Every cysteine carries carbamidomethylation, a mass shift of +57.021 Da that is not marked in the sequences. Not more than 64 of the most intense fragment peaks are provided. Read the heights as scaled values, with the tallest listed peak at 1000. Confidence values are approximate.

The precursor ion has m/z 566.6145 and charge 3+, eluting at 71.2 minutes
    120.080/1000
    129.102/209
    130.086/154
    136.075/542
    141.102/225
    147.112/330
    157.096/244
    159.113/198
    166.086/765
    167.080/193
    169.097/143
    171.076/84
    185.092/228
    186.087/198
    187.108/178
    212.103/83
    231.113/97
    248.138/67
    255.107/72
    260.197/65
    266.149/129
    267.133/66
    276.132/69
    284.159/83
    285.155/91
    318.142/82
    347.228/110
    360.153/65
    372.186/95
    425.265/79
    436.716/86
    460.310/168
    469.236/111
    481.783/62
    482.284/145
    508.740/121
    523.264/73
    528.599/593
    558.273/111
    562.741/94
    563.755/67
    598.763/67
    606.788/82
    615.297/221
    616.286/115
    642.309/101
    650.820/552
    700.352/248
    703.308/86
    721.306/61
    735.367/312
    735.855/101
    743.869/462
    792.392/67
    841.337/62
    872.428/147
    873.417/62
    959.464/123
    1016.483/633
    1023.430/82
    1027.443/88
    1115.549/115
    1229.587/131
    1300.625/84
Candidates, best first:
1. [+43.0058]-APSVANVGSHCDLSLK: 0.60
Measured neutral mass: 1696.822 Da
Fragment ions: y1-H2O (129.102); y1-NH3 (130.086); y1 (147.112); b2 (212.103); y2 (260.197); int PSV-H2O (266.149); int PSV (284.159); int VAN (285.155); y3 (347.228); int SVAN (372.186); y7++ (436.716); y4 (460.310); b5 (469.236); y9++ (508.740); y15+++ (528.599); y10++ (558.273); y11-NH3++ (606.788); y11++ (615.297); y12-NH3++ (642.309); y12++ (650.820); y13++ (700.352); y6 (735.367); y14++ (743.869); y15++ (792.392); y7 (872.428); y8 (959.464); y9 (1016.483); y10 (1115.549); y11 (1229.587); y12 (1300.625)

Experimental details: This one is from Homo sapiens. Recorded for this sample: material: L-PRF conditioned medium; extract: conditioned medium, 3 kDa ultrafiltration. The protease here was trypsin. These are HCD spectra acquired on LTQ Orbitrap Elite.